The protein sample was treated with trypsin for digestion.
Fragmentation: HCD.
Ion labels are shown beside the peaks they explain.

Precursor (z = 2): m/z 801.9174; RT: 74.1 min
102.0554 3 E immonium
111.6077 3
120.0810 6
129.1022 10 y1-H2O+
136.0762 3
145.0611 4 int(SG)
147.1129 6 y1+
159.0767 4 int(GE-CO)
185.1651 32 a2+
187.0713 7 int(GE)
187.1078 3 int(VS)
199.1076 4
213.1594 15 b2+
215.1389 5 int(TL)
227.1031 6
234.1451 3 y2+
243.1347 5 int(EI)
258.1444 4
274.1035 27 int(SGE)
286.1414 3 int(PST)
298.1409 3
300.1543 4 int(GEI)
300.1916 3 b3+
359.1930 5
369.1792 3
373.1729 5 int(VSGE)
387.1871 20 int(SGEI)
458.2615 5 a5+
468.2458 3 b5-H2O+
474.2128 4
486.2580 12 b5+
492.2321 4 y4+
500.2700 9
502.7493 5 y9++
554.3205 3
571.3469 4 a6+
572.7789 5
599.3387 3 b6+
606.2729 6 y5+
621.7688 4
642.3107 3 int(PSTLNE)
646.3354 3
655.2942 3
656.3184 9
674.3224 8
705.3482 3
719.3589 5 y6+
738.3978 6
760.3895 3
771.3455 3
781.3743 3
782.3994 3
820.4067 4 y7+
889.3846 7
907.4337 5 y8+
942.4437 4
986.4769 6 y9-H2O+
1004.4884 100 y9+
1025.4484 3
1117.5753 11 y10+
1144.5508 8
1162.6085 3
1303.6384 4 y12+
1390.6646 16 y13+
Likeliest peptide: LVSGEIPSTLNEESK
Estimated confidence: high, 99%
Modifications: none; Elemental formula: C68H115N17O27; Monoisotopic mass: 1601.8148 Da; Mass error: +3.4 ppm; Share of listed intensity explained: 73%; Cleavages seen: 11 of 14; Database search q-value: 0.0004; Precursor neutral mass: 1601.820 Da